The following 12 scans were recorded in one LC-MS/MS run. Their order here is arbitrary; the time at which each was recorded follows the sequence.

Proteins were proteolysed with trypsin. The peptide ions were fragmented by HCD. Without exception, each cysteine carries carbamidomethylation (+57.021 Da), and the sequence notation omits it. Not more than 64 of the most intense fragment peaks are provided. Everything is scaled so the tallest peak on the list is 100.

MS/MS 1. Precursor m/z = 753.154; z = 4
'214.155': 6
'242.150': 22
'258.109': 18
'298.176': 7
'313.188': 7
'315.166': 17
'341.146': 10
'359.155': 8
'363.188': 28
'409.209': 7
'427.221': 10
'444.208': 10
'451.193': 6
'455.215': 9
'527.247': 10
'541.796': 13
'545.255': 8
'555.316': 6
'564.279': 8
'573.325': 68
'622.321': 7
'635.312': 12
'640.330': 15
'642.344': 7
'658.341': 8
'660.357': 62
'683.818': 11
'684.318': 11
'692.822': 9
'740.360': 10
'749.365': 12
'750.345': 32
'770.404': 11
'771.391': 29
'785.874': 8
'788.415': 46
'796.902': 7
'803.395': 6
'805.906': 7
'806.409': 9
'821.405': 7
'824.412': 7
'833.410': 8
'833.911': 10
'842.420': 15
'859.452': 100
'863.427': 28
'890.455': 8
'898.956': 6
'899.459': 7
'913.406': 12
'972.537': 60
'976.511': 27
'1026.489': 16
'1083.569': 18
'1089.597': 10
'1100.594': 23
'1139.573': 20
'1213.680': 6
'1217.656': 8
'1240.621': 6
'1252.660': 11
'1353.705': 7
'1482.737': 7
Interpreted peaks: y8 = 859.45, y5 = 573.33, y6 = 660.36, y9 = 972.54, y7 = 788.42, y7-NH3 = 771.39, y3 = 363.19, y10 = 1100.59, IQ internal = 242.15, y10-NH3 = 1083.57, QE internal = 258.11, b3 = 315.17, b6-H2O = 640.33, b15^2+ = 842.42, y10-H2O^2+ = 541.80, PSEHIA internal = 635.31, y7-H2O = 770.40, b15-H2O^2+ 13C = 833.91, b5-H2O = 527.25, b4 = 444.21, PLSE internal = 427.22, QET-H2O internal = 341.15, b5 = 545.26, PSEHI internal = 564.28, b6 = 658.34, b15-H2O^2+ = 833.41, b14^2+ = 785.87, QET internal = 359.16, b7 = 821.41, b16^2+ 13C = 899.46, SPL internal = 298.18, y6-H2O = 642.34, QLA internal = 313.19, PSEH internal = 451.19, IQ-CO internal = 214.16, b16^2+ = 898.96, b7-H2O = 803.40, y5-H2O = 555.32, y11 = 1213.68
Suggested sequence: SVQETLYPSEHIADLLIQLAQSPLSEK (99%)
RT: 94.2 min

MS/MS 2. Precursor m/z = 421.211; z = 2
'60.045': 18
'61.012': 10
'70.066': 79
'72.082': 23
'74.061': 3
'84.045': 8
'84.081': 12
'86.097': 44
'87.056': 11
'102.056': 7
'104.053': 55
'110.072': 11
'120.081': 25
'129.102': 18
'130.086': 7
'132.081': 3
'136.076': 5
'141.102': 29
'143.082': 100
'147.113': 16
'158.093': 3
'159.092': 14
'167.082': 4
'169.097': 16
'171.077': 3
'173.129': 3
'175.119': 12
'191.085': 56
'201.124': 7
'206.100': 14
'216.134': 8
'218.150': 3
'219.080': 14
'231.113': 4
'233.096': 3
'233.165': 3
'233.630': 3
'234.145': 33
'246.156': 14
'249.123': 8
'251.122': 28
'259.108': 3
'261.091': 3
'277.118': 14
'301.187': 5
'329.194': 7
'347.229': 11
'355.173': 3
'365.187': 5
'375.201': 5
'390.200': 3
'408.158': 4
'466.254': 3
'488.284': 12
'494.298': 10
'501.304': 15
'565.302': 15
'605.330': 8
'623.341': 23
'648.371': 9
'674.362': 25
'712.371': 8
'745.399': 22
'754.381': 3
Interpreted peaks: a2 = 191.09, imm M = 104.05, imm L/I = 86.10, y2 = 234.15, imm F = 120.08, y5 = 623.34, y1-H2O = 129.10, a1 = 60.05, y1 = 147.11, b2 = 219.08, imm K-NH3 = 84.08, y3 = 347.23, y4 = 494.30, imm E-H2O = 84.05, y5-H2O = 605.33, y2-H2O = 216.13, y1-NH3 = 130.09, imm E = 102.06, MEF internal = 408.16, EFL internal = 390.20, y6 = 754.38
Suggested sequence: SMEFLSK (99%)
RT: 31.8 min

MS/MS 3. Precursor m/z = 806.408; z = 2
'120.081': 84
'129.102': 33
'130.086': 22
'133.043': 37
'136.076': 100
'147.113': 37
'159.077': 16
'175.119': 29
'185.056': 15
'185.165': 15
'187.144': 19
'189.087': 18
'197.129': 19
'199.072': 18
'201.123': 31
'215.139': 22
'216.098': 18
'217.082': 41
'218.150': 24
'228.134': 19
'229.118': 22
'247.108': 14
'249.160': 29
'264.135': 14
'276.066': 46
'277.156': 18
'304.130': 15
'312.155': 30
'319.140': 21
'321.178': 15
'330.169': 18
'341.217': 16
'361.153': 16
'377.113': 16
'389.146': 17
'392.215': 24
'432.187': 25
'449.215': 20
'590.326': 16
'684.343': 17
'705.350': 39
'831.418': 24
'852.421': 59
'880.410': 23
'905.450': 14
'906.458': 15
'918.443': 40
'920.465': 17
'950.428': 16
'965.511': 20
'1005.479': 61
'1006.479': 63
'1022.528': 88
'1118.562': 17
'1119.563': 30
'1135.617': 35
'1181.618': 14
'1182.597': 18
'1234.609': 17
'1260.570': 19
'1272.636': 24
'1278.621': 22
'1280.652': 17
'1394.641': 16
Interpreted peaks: y11 = 1022.53, imm F = 120.08, y9 = 852.42, y8 = 705.35, y1 = 147.11, y12 = 1135.62, y1-H2O = 129.10, y4 = 392.22, y1-NH3 = 130.09, NGF internal = 319.14, y10 = 965.51, b2 = 159.08, y3 = 321.18
Suggested sequence: ASNGFLGLFGNAAASSK (90%)
RT: 64.2 min

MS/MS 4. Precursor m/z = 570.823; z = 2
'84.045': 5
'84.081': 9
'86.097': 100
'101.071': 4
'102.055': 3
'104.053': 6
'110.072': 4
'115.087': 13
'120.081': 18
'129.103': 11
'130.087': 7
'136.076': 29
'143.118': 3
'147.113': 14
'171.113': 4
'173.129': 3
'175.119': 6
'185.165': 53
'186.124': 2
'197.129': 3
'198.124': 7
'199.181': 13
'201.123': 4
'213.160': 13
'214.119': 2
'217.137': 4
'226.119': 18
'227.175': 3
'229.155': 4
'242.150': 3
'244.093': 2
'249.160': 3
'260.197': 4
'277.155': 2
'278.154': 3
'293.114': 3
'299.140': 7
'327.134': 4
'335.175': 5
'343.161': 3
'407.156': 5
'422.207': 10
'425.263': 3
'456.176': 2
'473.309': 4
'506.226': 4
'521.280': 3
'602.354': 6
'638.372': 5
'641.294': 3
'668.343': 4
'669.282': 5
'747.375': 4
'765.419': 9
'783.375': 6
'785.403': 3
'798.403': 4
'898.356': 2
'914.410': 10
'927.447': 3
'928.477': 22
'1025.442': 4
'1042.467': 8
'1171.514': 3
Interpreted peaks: imm L/I = 86.10, a2 = 185.17, imm Y = 136.08, y7 = 928.48, y1 = 147.11, b2 = 213.16, y1-H2O = 129.10, y6 = 765.42, imm K-NH3 = 84.08, y1-NH3 = 130.09, YY-CO internal = 299.14, y5 = 602.35, imm E-H2O = 84.05, YEN internal = 407.16, y4 = 473.31, YY internal = 327.13, YENV internal = 506.23, y2 = 260.20, imm E = 102.06, y8^2+ = 521.28, IY-CO internal = 249.16, ENV internal = 343.16, YE internal = 293.11, EN internal = 244.09, NV internal = 214.12, YYE internal = 456.18, NV-CO internal = 186.12, IY internal = 277.16
Suggested sequence: VIYYENVIK (99%)
Likely interfering peptide: LISDIEDECGGVHIR (3+, m/z 571.62): y1 = 175.12, b2 = 227.18, y3 = 425.26, y6 = 638.37, y7 = 798.40, y8 = 927.45, y9 = 1042.47, y10 = 1171.51
RT: 40.2 min

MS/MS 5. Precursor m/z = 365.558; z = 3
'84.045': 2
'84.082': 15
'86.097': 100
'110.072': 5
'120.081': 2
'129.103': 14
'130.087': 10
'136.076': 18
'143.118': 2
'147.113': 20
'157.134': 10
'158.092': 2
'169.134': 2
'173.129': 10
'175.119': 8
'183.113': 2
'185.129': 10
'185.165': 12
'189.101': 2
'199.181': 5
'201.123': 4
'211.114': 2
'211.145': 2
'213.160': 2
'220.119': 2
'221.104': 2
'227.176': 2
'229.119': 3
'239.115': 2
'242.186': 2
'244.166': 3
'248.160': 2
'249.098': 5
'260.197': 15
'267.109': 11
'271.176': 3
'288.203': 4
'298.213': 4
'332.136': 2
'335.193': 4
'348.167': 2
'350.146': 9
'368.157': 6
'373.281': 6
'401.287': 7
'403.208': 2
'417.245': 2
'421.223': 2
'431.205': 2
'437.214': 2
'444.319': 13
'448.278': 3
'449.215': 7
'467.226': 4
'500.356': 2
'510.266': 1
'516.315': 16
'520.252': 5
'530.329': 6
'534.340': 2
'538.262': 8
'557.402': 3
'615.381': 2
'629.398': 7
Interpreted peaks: imm L/I = 86.10, y1 = 147.11, imm K-NH3 = 84.08, y2 = 260.20, y1-H2O = 129.10, y4 = 444.32, b2 = 267.11, AL internal = 185.13, TV-CO internal = 173.13, y1-NH3 = 130.09, AL-CO internal = 157.13, b3-H2O = 350.15, b5 = 538.26, b4-H2O = 449.22, b3 = 368.16, y3 = 373.28, b2-H2O = 249.10, imm H = 110.07, LL-CO internal = 199.18, b5-H2O = 520.25, b4 = 467.23, TV internal = 201.12, LAL internal = 298.21, y5 = 557.40, imm E-H2O = 84.05, a2 = 239.12, LL internal = 227.18, y2-H2O = 242.19, TV-H2O internal = 183.11, a5 = 510.27
Suggested sequence: EHTVALALLK (99%)
RT: 35.9 min

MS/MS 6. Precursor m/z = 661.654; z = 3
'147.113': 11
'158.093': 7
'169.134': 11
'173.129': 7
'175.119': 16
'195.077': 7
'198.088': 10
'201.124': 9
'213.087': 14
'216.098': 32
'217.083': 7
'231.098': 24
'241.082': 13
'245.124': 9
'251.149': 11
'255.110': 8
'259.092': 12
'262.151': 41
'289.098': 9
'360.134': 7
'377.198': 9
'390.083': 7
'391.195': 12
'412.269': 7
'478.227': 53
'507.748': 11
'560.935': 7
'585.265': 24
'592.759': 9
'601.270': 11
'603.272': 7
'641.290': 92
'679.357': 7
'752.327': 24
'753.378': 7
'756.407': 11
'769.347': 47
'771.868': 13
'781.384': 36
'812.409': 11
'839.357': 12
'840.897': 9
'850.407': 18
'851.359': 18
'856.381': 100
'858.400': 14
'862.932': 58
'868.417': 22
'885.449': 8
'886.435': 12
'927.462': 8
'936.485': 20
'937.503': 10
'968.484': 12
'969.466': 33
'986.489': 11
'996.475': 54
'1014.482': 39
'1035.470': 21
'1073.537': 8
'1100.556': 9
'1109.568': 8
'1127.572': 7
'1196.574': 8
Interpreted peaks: y7 = 856.38, y5 = 641.29, y15^2+ = 862.93, b9-H2O = 996.48, y4 = 478.23, y6 = 769.35, y2 = 262.15, b9 = 1014.48, b7-H2O = 781.38, y8 = 969.47, SQ internal = 216.10, a2 = 231.10, b5-H2O = 585.27, y6-NH3 = 752.33, b8-H2O = 868.42, y1 = 175.12, b2-H2O = 241.08, b2 = 259.09, y3 = 391.20, b8 = 886.44, y7-NH3 = 839.36, a9 = 986.49, b9^2+ = 507.75, y14^2+ = 812.41, SQ-H2O internal = 198.09, y2-NH3 = 245.12, LS internal = 201.12, y16^2+ = 927.46, b10-H2O = 1109.57, b10 = 1127.57, b5 = 603.27, y1-NH3 = 158.09, LS-CO internal = 173.13, SE internal = 217.08
Suggested sequence: EETSRPVSQLSQYSESR (99%)
RT: 28.4 min

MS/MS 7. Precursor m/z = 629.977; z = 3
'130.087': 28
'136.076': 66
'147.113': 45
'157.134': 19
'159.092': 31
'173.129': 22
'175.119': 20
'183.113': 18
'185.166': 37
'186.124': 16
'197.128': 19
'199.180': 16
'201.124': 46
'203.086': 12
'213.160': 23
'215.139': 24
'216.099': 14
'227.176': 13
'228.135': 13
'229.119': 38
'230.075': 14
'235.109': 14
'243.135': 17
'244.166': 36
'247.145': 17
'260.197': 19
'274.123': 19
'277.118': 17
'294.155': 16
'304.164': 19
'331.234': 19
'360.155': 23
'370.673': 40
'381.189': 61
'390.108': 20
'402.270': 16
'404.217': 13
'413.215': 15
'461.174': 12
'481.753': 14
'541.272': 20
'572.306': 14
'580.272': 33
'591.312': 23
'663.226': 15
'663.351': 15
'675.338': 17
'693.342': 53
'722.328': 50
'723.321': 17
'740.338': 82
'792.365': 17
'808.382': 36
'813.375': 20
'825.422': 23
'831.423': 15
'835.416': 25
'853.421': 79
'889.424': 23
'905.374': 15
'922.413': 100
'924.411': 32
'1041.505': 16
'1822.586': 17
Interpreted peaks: y8 = 922.41, b7 = 740.34, b8 = 853.42, b4 = 381.19, y6 = 693.34, b7-H2O = 722.33, DI-CO internal = 201.12, y1 = 147.11, b7^2+ = 370.67, DI internal = 229.12, y1-NH3 = 130.09, b8-H2O = 835.42, PFD internal = 360.16, a8 = 825.42, NDC internal = 390.11, MAA internal = 274.12, y2 = 260.20, y3 = 331.23, y4 = 402.27, b3 = 294.16, IL-CO internal = 199.18, ND internal = 230.08, LN internal = 228.14, IL internal = 227.18, MA internal = 203.09
Suggested sequence: VGHSPFDILNDCMAALK (99%)
RT: 72.7 min

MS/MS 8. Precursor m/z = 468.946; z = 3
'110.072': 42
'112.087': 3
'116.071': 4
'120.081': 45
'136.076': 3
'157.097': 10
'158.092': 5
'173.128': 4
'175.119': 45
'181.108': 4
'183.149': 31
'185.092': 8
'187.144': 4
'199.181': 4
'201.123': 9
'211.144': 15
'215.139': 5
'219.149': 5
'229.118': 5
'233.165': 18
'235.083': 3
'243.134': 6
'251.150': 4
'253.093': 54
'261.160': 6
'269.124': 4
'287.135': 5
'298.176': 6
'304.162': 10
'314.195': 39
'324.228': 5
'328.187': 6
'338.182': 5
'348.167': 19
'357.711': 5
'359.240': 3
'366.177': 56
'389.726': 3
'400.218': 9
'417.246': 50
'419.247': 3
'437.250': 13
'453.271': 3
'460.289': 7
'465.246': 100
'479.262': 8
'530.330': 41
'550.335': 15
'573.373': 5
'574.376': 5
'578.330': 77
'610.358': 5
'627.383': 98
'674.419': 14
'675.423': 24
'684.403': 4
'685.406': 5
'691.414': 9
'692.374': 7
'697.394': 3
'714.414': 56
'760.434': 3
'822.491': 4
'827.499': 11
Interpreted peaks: b4 = 465.25, y5 = 627.38, b5 = 578.33, y6 = 714.41, b3 = 366.18, b2 = 253.09, y3 = 417.25, y1 = 175.12, imm H = 110.07, y4 = 530.33, y5^2+ = 314.20, PI-CO internal = 183.15, b3-H2O = 348.17, PI internal = 211.14, a5 = 550.34, a4 = 437.25, y7 = 827.50, SP-CO internal = 157.10, y2 = 304.16, b6 = 691.41, IS internal = 201.12, y3-NH3 = 400.22, SP internal = 185.09, LE internal = 243.13, DIV internal = 328.19, ISP internal = 298.18, y2-NH3 = 287.14, y5-NH3 = 610.36, PIL internal = 324.23, DI internal = 229.12, LE-CO internal = 215.14, y1-NH3 = 158.09, y6^2+ = 357.71, a3 = 338.18, IS-CO internal = 173.13, b7-H2O = 760.43, imm R-NH3 = 112.09, b7^2+ = 389.73, b2-H2O = 235.08, y6-NH3 = 697.39, PILE internal = 453.27
Suggested sequence: HDIVIISPILER (99%)
RT: 52.7 min

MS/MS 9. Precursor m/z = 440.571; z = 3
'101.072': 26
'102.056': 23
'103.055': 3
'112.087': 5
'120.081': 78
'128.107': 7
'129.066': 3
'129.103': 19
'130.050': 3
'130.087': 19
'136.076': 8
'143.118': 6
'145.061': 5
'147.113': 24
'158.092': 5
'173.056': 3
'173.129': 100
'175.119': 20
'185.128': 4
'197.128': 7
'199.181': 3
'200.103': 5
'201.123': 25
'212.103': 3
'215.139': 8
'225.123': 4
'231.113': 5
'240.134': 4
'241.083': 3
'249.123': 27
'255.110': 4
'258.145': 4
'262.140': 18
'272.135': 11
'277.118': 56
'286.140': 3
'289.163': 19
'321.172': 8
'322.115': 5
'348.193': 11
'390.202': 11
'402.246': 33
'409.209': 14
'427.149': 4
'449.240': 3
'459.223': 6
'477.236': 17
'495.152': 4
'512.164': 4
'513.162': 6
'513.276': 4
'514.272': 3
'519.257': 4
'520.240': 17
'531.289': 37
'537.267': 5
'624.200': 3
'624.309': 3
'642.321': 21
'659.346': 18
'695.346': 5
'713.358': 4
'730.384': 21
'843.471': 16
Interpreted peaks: a2 = 173.13, imm F = 120.08, FE internal = 277.12, y4 = 531.29, y3 = 402.25, FE-CO internal = 249.12, imm Q = 101.07, b2 = 201.12, imm E = 102.06, y5-NH3 = 642.32, y6 = 730.38, y1 = 175.12, y2 = 289.16, y5 = 659.35, b4 = 477.24, y7 = 843.47, y2-NH3 = 272.14, b3 = 348.19, IFE internal = 390.20, y5-H2O^2+ = 321.17, b4-H2O = 459.22, AQ internal = 200.10, imm R-NH3 = 112.09, y1-NH3 = 158.09, y4-H2O = 513.28, y6-NH3 = 713.36, IA internal = 185.13, a4 = 449.24
Suggested sequence: SIFEIAQELNR (99%)
RT: 62.6 min

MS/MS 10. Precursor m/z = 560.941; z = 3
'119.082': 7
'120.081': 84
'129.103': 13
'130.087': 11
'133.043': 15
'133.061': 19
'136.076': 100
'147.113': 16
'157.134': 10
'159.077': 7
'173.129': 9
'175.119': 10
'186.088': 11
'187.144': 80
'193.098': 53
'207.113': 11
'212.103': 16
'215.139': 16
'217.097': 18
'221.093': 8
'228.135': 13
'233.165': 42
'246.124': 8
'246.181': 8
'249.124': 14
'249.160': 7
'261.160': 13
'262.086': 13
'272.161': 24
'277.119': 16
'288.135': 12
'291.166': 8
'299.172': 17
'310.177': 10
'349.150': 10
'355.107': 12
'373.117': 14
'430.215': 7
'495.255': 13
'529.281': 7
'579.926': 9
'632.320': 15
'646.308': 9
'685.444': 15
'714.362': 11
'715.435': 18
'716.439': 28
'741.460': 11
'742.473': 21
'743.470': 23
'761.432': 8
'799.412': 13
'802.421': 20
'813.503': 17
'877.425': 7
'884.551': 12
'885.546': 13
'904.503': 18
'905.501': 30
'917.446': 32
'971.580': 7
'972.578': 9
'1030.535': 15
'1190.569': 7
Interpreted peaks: imm Y = 136.08, imm F = 120.08, a2 = 233.17, y8 = 917.45, y7 = 802.42, y1 = 147.11, y5 = 632.32, y9 = 1030.54, imm C(cam) = 133.04, b2 = 261.16, y1-H2O = 129.10, y4 = 495.26, y1-NH3 = 130.09, NAY internal = 349.15, y2 = 310.18, y11^2+ = 646.31, y10 = 1190.57
Suggested sequence: IFETCIDGLHNAYK (99%)
Likely interfering peptide: VQAMVGQYLN (2+, m/z 561.79): y1 = 133.06, b2 = 228.14, b3 = 299.17, b4 = 430.22, b5 = 529.28, b7 = 714.36, b8 = 877.43
RT: 43.8 min

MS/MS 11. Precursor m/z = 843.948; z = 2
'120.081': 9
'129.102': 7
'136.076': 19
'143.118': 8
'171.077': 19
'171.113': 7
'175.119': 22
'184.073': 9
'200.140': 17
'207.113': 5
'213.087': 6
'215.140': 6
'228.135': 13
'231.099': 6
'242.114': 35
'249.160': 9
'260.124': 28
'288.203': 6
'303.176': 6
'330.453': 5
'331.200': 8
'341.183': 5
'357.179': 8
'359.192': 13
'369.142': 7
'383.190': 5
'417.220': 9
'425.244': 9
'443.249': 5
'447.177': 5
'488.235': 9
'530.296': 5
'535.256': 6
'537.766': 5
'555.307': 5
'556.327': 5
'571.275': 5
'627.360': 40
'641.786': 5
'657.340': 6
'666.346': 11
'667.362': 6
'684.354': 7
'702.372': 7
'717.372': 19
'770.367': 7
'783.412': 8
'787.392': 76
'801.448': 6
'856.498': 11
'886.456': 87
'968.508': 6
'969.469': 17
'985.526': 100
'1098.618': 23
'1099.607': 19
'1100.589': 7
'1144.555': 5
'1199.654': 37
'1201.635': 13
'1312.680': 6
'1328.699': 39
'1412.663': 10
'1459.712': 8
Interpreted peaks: y8 = 985.53, y7 = 886.46, y6 = 787.39, y5 = 627.36, y11 = 1328.70, y10 = 1199.65, b3-H2O = 242.11, b3 = 260.12, y9 = 1098.62, y1 = 175.12, b2-H2O = 171.08, LN-CO internal = 200.14, b4 = 359.19, LN internal = 228.14, y3 = 417.22, b5 = 488.24, a4 = 331.20, AV-CO internal = 143.12, AV internal = 171.11, y6-NH3 = 770.37, b7-H2O = 684.35, b7 = 702.37, y2 = 303.18, ET internal = 231.10, TL internal = 215.14, ET-H2O internal = 213.09, y8-NH3 = 968.51, b6-H2O = 571.28, b4-H2O = 341.18, VETL internal = 443.25
Suggested sequence: STAVETLVVCPLNQR (99%)
RT: 49.5 min

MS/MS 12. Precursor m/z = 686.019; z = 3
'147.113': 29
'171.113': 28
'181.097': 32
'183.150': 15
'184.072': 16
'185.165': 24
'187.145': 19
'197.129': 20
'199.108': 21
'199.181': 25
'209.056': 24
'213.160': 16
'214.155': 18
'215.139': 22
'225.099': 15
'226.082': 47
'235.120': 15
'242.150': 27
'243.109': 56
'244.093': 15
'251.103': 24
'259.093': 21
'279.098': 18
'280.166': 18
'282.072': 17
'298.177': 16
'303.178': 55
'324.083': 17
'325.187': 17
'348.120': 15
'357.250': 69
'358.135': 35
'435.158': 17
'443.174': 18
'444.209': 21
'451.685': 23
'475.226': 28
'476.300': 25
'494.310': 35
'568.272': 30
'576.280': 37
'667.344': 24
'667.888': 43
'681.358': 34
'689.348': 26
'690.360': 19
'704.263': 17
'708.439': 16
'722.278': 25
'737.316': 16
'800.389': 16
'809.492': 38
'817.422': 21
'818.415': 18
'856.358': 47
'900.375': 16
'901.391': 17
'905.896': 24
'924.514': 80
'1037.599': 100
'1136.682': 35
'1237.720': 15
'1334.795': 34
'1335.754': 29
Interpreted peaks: y9 = 1037.60, y8 = 924.51, y3 = 357.25, b2 = 243.11, b2-NH3 = 226.08, y12^2+ = 667.89, y7 = 809.49, y10 = 1136.68, y4 = 494.31, b3 = 358.14, y1 = 147.11, b6 = 722.28, y4-H2O = 476.30, PTV-H2O internal = 280.17, b6-H2O = 704.26, PTV internal = 298.18, y6 = 708.44, y11 = 1237.72, b2-H2O = 225.10
Suggested sequence: NQDYSNPTVIDTTLHPLK (99%)
RT: 45.7 min